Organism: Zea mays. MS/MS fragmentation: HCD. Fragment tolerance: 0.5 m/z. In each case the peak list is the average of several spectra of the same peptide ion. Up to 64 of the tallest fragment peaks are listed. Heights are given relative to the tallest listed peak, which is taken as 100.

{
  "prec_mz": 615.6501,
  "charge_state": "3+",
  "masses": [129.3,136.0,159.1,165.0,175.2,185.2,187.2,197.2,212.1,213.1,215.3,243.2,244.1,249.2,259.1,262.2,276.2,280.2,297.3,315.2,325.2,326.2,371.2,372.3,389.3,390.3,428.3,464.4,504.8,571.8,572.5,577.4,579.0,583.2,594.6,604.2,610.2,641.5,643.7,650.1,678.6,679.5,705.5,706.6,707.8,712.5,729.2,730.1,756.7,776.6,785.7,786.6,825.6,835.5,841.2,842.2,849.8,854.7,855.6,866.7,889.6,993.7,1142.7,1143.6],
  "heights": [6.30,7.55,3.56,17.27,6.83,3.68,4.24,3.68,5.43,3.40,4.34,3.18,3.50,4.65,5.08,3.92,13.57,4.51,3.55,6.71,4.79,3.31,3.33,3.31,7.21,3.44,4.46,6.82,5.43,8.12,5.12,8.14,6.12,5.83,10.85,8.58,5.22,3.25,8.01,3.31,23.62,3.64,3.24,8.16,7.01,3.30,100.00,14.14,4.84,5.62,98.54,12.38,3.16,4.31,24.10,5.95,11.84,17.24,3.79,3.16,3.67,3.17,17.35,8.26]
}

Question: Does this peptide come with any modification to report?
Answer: Yes. On the peptide: oxidation on M1.

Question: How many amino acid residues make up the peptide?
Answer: 16 amino acid residues.

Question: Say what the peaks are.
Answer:
ion	m/z
y1	175.2
y2	262.2
y4	464.4
y5	577.4
y6	706.6
y7	835.5
y10	1142.7
y10++	571.8
y11++	650.1
y12++	678.6
y13++	729.2
y14++	785.7
y15++	849.8
b2	276.2
b3	389.3
b2-NH3	259.1
b3-H2O	371.2
y10 isotope	1143.6

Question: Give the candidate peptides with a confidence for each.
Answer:
  M[Oxidation]QITGRPPLEEIMASR: firm, 99%